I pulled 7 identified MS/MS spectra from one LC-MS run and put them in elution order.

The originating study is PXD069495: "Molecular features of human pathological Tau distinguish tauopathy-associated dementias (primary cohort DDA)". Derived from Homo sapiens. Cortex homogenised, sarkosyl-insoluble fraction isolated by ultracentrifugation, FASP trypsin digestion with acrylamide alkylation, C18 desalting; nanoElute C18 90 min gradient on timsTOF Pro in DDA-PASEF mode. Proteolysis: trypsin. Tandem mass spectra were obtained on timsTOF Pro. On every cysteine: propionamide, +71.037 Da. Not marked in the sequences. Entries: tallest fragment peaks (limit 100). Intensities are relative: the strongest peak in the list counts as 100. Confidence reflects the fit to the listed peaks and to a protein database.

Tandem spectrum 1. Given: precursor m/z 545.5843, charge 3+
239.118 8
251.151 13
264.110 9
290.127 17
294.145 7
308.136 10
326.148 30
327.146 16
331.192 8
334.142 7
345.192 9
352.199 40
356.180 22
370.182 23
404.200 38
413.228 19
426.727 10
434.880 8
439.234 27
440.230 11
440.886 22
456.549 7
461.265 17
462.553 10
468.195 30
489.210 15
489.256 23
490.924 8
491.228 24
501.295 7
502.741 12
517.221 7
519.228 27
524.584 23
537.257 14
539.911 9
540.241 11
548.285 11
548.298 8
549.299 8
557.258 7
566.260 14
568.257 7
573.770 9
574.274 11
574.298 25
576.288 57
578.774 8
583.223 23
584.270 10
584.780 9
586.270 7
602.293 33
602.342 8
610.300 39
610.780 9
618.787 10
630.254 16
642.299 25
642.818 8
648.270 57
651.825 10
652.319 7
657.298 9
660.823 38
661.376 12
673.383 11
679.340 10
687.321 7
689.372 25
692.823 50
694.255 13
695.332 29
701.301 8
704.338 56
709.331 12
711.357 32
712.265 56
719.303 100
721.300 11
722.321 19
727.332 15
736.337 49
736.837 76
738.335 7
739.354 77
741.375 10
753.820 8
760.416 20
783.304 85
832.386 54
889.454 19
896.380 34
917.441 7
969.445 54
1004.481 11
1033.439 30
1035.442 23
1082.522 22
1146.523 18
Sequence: YSTHLHLAEDCM(ox)K (prob. 0.99)
Calculated mass: 1633.7229 Da; Error: +5.0 ppm; Bonds covered: 11 of 12; Protein's organism: Homo sapiens; Neutral mass: 1633.731 Da
Assignments: y2 (294.145) | int. STH-H2O (308.136) | int. STH (326.148) | b3-H2O (334.142) | int. THL (352.199) | b6++ (370.182) | y3-CH4SO (404.200) | b7++ (426.727) | int. STHL (439.234) | y3 (468.195) | b4 (489.210) | int. THLH (489.256) | y12+++ (491.228) | int. HLHL (501.295) | y8++ (517.221) | prec-NH3+++ (539.911) | prec-NH3+++ iso1 (540.241) | y9++ (573.770) | y9++ iso1 (574.274) | a5 (574.298) | y4 (583.223) | b10++ (584.270) | b5 (602.293) | y10-CH4SO++ (610.300) | y10++ (642.299) | y5-CH4SO (648.270) | y11-CH4SO++ (660.823) | y11++ (692.823) | y5-H2O (694.255) | y12-CH4SO++ (704.338) | a6 (711.357) | y5 (712.265) | y6-CH4SO (719.303) | y12-H2O++ (727.332) | y12++ (736.337) | y12++ iso1 (736.837) | b6 (739.354) | y6 (783.304) | y7-CH4SO (832.386) | y7 (896.380) | y8-CH4SO (969.445) | y8 (1033.439) | y9 (1146.523)

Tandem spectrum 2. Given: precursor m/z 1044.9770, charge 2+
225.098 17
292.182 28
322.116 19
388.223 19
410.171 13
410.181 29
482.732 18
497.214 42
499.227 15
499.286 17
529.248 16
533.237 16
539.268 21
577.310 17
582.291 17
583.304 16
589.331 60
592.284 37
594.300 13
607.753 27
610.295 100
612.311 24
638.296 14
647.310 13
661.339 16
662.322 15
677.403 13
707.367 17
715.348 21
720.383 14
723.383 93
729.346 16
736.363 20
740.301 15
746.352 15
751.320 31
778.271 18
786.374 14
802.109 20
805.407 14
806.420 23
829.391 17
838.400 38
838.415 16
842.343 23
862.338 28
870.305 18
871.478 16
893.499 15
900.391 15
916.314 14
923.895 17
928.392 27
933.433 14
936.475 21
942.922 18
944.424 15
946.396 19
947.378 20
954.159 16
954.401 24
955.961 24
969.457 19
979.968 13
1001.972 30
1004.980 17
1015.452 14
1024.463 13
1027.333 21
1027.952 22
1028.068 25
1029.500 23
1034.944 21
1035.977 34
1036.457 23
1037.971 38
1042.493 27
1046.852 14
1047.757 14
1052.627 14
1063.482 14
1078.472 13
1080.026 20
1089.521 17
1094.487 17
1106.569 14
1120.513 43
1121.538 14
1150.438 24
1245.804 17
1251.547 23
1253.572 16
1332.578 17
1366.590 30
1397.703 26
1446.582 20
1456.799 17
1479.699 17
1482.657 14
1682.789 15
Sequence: SHNASIIDMGEESENQLSK (prob. 0.99)
Calculated mass: 2087.9430 Da; Error: -1.7 ppm; Bonds covered: 11 of 18; Protein's organism: Homo sapiens; Neutral mass: 2087.939 Da
Assignments: b2 (225.098) | b3-NH3 (322.116) | b4 (410.181) | b5 (497.214) | y5 (589.331) | b6-H2O (592.284) | b6 (610.295) | b7 (723.383) | y7 (805.407) | b8 (838.400) | b17++ (928.392) | b9 (969.457) | prec-H2O++ (1035.977) | prec-NH3++ (1036.457) | y9 (1063.482) | y10 (1120.513) | y11 (1251.547) | y12 (1366.590)

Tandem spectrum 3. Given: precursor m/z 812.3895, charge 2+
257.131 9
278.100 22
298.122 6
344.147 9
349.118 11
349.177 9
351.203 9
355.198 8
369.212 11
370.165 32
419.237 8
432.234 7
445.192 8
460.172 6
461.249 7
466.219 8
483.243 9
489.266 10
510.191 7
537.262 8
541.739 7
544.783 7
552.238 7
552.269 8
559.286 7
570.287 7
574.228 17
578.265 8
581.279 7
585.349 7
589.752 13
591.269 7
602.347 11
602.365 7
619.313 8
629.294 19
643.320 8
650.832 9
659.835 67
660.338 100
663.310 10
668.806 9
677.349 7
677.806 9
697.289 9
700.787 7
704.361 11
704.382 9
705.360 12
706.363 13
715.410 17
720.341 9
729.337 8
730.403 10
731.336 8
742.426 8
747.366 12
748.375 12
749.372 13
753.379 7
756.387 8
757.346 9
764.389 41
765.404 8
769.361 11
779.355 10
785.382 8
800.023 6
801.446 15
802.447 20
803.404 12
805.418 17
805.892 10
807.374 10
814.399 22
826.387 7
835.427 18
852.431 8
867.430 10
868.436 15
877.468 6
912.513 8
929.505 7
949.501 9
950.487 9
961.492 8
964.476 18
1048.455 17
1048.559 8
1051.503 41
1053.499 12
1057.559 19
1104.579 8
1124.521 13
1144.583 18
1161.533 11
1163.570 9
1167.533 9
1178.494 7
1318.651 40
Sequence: MCPGLSEAPELYSR (prob. 0.90)
Calculated mass: 1622.7433 Da; Error: +13.0 ppm; Bonds covered: 6 of 13; Protein's organism: Homo sapiens; Neutral mass: 1622.764 Da
Assignments: a2 (278.100) | int. PGLS (355.198) | b4 (460.172) | y12-H2O++ (650.832) | y12++ (659.835) | y12++ iso1 (660.338) | y6-NH3 (747.366) | y6 (764.389) | y7 (835.427) | y8 (964.476) | y9 (1051.503) | y12 (1318.651)

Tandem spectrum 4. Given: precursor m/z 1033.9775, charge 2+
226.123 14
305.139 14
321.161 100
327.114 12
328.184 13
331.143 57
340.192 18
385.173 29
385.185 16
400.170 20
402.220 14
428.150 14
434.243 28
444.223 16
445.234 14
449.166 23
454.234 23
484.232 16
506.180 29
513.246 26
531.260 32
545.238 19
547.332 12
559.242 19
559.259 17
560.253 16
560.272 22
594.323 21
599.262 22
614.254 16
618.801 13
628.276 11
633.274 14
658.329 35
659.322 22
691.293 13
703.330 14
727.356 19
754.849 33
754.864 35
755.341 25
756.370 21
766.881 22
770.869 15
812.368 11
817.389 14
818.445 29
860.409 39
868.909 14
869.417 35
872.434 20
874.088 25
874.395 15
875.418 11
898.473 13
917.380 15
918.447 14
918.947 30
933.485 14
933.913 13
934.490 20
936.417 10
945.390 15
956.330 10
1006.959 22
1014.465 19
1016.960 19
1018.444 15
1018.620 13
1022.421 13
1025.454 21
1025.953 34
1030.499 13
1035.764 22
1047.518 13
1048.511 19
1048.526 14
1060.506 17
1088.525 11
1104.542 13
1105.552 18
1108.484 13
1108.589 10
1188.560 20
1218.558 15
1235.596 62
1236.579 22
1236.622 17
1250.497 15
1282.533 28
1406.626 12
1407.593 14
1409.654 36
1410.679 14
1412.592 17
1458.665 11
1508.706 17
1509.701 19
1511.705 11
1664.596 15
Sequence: GCVLDVCMGGGDRDILCK (prob. 0.99)
Calculated mass: 2065.9417 Da; Error: -0.6 ppm; Bonds covered: 13 of 17; Protein's organism: Homo sapiens; Neutral mass: 2065.940 Da
Assignments: y2 (321.161) | b3 (331.143) | y3 (434.243) | b4 (444.223) | a5 (531.260) | y4 (547.332) | b5 (559.259) | b6 (658.329) | y13++ (754.849) | y14++ (812.368) | y6 (818.445) | y15-NH3++ (860.409) | y15++ (868.909) | y16++ (918.447) | y16++ iso1 (918.947) | y7 (933.485) | b8-H2O (945.390) | prec-NH3++ (1025.454) | prec-NH3++ iso1 (1025.953) | y9-NH3 (1030.499) | y9 (1047.518) | y9 iso1 (1048.526) | y10 (1104.542) | y10 iso1 (1105.552) | y11-NH3 (1218.558) | y11 (1235.596) | y12 (1409.654) | y13 (1508.706) | y13 iso1 (1509.701)

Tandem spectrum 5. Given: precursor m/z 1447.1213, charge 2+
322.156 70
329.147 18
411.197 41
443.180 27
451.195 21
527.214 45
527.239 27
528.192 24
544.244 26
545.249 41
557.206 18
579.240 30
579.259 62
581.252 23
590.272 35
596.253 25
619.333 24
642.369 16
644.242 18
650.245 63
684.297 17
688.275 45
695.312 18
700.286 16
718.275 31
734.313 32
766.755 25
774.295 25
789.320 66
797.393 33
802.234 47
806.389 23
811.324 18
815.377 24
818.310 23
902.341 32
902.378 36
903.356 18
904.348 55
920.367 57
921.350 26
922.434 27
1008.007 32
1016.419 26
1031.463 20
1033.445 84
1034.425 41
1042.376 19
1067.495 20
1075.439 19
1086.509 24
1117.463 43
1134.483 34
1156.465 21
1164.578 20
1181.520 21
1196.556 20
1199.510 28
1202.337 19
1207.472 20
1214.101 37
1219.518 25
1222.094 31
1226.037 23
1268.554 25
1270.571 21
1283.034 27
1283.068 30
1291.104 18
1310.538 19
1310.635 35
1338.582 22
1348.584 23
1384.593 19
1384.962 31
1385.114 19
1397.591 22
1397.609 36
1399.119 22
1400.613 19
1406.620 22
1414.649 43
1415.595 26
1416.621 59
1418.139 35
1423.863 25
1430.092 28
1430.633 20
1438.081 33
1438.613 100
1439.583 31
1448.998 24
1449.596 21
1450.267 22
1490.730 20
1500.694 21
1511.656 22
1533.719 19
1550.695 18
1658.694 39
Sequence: EAQNTCAMLTTFNEIDM(ox)SNIQEM(ox)R (prob. 0.98)
Calculated mass: 2892.2398 Da; Error: -4.1 ppm; Bonds covered: 16 of 23; Protein's organism: Homo sapiens; Neutral mass: 2892.228 Da
Assignments: y2 (322.156) | b3 (329.147) | b4 (443.180) | y3 (451.195) | b5-NH3 (527.214) | b5 (544.244) | y4 (579.259) | b6 (718.275) | b7 (789.320) | y6 (806.389) | b8-H2O (902.341) | b8 (920.367) | b9-NH3 (1016.419) | b9 (1033.445) | b10-NH3 (1117.463) | b10 (1134.483) | y20++ (1226.037) | y10 (1268.554) | y21++ (1283.068) | y22-NH3++ (1338.582) | y11 (1397.609) | prec-NH3++ (1438.613) | y12 (1511.656) | y13 (1658.694)

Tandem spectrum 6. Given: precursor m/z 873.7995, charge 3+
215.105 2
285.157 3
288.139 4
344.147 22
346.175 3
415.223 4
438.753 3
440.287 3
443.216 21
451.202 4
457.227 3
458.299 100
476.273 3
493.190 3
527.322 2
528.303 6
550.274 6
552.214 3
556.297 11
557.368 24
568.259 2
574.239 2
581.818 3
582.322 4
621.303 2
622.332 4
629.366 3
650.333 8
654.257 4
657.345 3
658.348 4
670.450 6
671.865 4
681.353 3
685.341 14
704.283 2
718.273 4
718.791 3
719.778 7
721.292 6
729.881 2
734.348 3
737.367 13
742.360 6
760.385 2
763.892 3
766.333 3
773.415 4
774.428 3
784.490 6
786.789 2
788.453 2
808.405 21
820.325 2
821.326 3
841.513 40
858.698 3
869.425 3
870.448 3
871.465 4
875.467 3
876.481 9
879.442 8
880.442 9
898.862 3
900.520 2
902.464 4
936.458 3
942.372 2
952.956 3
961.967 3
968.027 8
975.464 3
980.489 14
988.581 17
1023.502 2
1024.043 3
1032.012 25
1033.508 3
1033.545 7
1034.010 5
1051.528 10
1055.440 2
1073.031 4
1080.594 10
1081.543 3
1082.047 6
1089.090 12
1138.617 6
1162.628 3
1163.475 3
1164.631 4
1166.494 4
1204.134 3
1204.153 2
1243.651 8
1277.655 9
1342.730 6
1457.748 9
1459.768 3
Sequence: DVEVLEGKPIYVDCFGNLVPLTK (prob. 0.99)
Calculated mass: 2618.3666 Da; Error: +3.9 ppm; Bonds covered: 17 of 22; Protein's organism: Homo sapiens; Neutral mass: 2618.377 Da
Assignments: b2 (215.105) | int. GNL (285.157) | b3 (344.147) | y4-H2O (440.287) | b4 (443.216) | y4 (458.299) | int. CFGN (493.190) | a5 (528.303) | int. YVDC (552.214) | b5 (556.297) | y5 (557.368) | y10++ (581.818) | y10++ iso1 (582.322) | b11++ (622.332) | a6 (657.345) | y6 (670.450) | b12++ (671.865) | b6 (685.341) | b7 (742.360) | y7 (784.490) | y8 (841.513) | b8 (870.448) | y15++ (875.467) | y17++ (968.027) | b17++ (975.464) | y9 (988.581) | b18-NH3++ (1023.502) | y18-NH3++ (1024.043) | b18++ (1032.012) | b19-NH3++ (1073.031) | b10 (1080.594) | b19++ (1081.543) | b19++ iso1 (1082.047) | y19++ (1089.090) | y20++ (1138.617) | y10 (1162.628) | b11 (1243.651) | y11 (1277.655) | b12 (1342.730) | b13 (1457.748)

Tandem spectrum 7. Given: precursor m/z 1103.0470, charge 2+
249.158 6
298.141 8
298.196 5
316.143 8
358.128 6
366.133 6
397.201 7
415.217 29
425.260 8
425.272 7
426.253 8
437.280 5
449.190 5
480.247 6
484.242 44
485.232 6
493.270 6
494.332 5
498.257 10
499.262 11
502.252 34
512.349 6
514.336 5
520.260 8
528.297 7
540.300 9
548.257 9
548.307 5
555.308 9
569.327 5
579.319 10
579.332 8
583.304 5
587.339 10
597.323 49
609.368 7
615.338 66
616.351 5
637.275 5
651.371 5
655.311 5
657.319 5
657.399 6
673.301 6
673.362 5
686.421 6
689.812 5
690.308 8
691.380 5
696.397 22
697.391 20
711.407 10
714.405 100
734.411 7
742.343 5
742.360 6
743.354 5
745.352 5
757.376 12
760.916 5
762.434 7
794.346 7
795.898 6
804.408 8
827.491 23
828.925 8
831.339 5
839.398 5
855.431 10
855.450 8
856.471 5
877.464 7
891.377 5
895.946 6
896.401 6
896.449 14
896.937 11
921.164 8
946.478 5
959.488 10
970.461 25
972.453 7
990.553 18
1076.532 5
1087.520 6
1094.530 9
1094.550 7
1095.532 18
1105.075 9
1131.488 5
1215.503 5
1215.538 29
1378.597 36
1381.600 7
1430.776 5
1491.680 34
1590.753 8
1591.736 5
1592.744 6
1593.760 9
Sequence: DSLVSLVLYNMDLSDDHIR (prob. 0.99)
Calculated mass: 2204.0783 Da; Error: +0.5 ppm; Bonds covered: 11 of 18; Protein's organism: Homo sapiens; Neutral mass: 2204.079 Da
Assignments: b3-H2O (298.141) | b4-H2O (397.201) | b4 (415.217) | y3 (425.260) | b5-H2O (484.242) | b5 (502.252) | a6 (587.339) | b6-H2O (597.323) | b6 (615.338) | y5 (655.311) | y11++ (689.812) | y11++ iso1 (690.308) | b7-H2O (696.397) | b7 (714.405) | y6 (742.343) | y13++ (795.898) | b8 (827.491) | y7 (855.431) | y15++ (895.946) | y8 (970.461) | b9 (990.553) | prec-NH3++ (1094.530) | y10 (1215.538) | y11 (1378.597) | y12 (1491.680) | y13 (1590.753)